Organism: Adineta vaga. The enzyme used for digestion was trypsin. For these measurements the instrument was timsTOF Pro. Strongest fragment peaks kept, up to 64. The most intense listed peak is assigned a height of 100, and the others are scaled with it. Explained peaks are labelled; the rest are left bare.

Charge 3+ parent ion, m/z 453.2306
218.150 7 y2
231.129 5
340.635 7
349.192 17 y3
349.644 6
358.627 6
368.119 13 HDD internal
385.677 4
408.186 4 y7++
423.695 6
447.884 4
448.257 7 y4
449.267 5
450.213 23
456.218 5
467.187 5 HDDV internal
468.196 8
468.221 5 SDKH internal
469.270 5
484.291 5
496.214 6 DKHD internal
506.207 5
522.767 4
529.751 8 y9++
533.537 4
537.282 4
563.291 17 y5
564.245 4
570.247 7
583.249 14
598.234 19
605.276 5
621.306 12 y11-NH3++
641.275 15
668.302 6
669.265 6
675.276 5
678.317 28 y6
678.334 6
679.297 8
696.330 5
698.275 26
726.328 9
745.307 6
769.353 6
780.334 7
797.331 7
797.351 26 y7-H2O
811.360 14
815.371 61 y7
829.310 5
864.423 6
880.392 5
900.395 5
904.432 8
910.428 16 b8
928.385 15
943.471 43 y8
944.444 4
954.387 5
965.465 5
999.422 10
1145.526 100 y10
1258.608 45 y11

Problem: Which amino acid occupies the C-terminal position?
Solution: Lysine, i.e. K.

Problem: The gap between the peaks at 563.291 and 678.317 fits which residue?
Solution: The residue mass of aspartate (D) is 115.027, which matches the gap of 115.026.

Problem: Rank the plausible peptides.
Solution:
#1 VISDKHDDVMAK (prob. 99%)

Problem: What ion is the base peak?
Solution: m/z 1145.526 is identified as y10, representing the last 10 residues (SDKHDDVMAK), charge 1+.

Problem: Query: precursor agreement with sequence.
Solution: Expected m/z 453.2309; deviation -0.6 ppm.

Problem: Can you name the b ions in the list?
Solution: b8.